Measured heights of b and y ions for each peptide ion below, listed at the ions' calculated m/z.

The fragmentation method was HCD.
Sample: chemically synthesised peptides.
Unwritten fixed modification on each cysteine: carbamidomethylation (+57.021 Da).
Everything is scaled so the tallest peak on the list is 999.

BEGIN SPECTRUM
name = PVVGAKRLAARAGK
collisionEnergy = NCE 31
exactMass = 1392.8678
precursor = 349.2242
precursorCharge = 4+
peak_mz	RA	label
147.1128	30	y1
197.1284	60	b2
347.8929	20	y10(3+)
366.9000	120	y11(3+)
399.9228	110	y12(3+)
421.7696	30	y8(2+)
432.9456	10	y13(3+)
502.3096	10	y5
521.3356	90	y10(2+)
549.8464	999	y11(2+)
573.3467	20	y6
599.3806	240	y12(2+)
686.4308	20	y7
END SPECTRUM

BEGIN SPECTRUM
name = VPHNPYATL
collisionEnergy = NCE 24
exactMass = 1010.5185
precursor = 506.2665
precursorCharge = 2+
peak_mz	RA	label
132.1019	420	y1
197.1284	30	b2
233.1496	919	y2
304.1867	70	y3
334.1874	40	b3
354.6768	30	b6(2+)
390.1954	80	b7(2+)
440.7192	270	b8(2+)
448.2303	200	b4
456.7323	30	y8(2+)
545.2831	30	b5
564.3028	60	y5
678.3457	10	y6
708.3464	260	b6
779.3835	999	b7
880.4312	519	b8
912.4574	30	y8
END SPECTRUM

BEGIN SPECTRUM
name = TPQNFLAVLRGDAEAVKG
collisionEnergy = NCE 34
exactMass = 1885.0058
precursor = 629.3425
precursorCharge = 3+
peak_mz	RA	label
199.1077	190	b2
204.1343	999	y2
303.2027	100	y3
327.1663	40	b3
374.2398	60	y4
441.2092	110	b4
508.2802	30	y10(2+)
557.8144	60	y11(2+)
574.3195	40	y6
588.2776	100	b5
593.3329	180	y12(2+)
649.8750	180	y13(2+)
656.8541	60	b12(2+)
689.3464	789	y7
692.3726	100	b13(2+)
701.3617	30	b6
723.4092	160	y14(2+)
756.8939	260	b14(2+)
780.4307	300	y15(2+)
792.4125	200	b15(2+)
841.9467	30	b16(2+)
844.4600	250	y16(2+)
871.4672	30	b8
1114.6215	30	y11
1185.6586	30	y12
1583.8176	40	b15
END SPECTRUM